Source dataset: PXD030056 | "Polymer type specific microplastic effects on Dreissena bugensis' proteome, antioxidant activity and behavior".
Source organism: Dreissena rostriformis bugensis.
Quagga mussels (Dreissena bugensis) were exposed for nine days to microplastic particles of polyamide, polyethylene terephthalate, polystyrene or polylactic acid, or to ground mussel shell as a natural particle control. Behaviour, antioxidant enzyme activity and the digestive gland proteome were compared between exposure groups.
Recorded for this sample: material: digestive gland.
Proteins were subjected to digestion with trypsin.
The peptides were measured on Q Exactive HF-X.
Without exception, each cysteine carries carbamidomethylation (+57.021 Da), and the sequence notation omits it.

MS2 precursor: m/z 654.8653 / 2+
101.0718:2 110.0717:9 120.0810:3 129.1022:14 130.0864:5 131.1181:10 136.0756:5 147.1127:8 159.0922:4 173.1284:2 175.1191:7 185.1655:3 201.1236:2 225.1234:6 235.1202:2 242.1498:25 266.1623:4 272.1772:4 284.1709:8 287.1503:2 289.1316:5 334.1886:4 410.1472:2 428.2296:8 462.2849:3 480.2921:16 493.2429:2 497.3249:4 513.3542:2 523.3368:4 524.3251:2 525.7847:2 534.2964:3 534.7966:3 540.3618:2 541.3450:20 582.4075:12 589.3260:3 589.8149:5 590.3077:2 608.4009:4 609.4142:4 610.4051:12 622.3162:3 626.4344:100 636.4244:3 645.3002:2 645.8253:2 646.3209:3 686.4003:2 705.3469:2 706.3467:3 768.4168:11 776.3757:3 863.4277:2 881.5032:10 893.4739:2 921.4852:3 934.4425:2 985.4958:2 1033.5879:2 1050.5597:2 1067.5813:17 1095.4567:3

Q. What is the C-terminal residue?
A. K (lysine).

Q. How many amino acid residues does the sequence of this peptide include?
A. Number of residues: 10.

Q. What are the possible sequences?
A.
  IQWICKPVHK (high, 99%)

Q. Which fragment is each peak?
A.
101.07 Q immonium
110.07 H immonium
129.10 y1-H2O
130.09 y1-NH3
147.11 y1
159.09 W immonium
225.12 b2-NH3
242.15 b2
266.16 y2-H2O
284.17 y2
334.19 int. PVH
428.23 b3
462.28 y4-H2O
480.29 y4
525.78 y8-NH3 2+
534.30 y8 2+
534.80 y8 2+ isotope
589.81 y9-NH3 2+
768.42 y6
881.50 y7
1050.56 y8-NH3
1067.58 y8

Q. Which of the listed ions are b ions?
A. b2 and b3.

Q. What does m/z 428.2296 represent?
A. Peak at m/z 428.2296, assigned b3: the first 3 residues (IQW), charge 1+.